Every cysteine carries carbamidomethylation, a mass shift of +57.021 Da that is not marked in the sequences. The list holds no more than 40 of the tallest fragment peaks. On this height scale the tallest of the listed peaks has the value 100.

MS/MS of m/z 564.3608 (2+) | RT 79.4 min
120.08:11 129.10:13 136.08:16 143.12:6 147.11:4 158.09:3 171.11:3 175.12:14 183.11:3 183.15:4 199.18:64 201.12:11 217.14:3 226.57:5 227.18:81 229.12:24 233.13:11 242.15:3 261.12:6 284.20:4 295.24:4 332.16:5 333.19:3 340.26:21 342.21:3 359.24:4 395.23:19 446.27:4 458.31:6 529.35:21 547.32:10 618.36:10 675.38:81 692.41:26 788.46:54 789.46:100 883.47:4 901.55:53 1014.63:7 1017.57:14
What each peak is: {"LG-CO internal": 143.12, "y1-NH3": 158.09, "LG internal": 171.11, "y1": 175.12, "a2": 199.18, "b2": 227.18, "LGA internal": 242.15, "LLG internal": 284.20, "y3": 333.19, "b3": 340.26, "y4": 446.27, "y5": 547.32, "y6": 618.36, "y7": 675.38, "y8": 788.46, "y9": 901.55, "y10": 1014.63}
Best match: ILLLGATLTGR
Confidence: 0.99
Alternatives: n/a
Modifications: none | Monoisotopic mass: 1126.7074 Da | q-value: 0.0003 | Observed mass: 1126.707 Da

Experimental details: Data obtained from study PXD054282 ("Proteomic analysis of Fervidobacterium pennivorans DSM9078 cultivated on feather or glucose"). This sample is of Fervidobacterium pennivorans DSM 9078 origin. Conditions of this sample: strain: DSM 9078; genome: CP003260. The proteins had been digested by trypsin. Instrument | Orbitrap Exploris 480.